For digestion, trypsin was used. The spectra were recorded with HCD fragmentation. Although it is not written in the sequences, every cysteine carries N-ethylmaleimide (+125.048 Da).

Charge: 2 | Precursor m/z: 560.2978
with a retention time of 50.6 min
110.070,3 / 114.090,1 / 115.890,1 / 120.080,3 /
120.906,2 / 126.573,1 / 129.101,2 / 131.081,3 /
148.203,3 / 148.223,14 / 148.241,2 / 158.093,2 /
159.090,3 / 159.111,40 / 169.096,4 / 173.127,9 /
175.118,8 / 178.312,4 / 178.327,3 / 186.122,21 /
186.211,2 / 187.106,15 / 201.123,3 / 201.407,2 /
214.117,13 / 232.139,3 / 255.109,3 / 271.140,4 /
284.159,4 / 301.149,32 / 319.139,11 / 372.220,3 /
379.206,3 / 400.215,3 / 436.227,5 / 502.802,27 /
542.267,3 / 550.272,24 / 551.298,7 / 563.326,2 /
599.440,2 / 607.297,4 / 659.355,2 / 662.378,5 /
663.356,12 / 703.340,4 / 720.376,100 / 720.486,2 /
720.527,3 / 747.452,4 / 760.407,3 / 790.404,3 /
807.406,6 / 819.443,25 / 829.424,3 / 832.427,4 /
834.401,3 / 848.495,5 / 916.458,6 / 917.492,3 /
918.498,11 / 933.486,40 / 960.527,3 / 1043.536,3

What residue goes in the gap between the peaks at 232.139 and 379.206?
Observed 147.067, residue mass 147.068, matched to phenylalanine (F).

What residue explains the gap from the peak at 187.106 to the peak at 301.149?
The interval measures 114.043 and matches asparagine (N), residue mass 114.043.

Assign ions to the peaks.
[(175.118, "y1+"), (232.139, "y2+"), (379.206, "y3+"), (436.227, "y4+"), (550.272, "y5+"), (663.356, "y6+"), (720.376, "y7+"), (819.443, "y8+"), (933.486, "y9+"), (187.106, "b2+"), (301.149, "b3+"), (400.215, "b4+"), (158.093, "y1-NH3+"), (916.458, "y9-NH3+"), (169.096, "b2-H2O+"), (159.111, "a2+"), (372.220, "a4+"), (186.122, "int(VN-CO)"), (214.117, "int(VN)"), (271.140, "int(NVG)"), (319.139, "int(NGF)"), (120.080, "immonium F")]

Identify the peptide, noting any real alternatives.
{"SVNVGINGFGR": 0.99}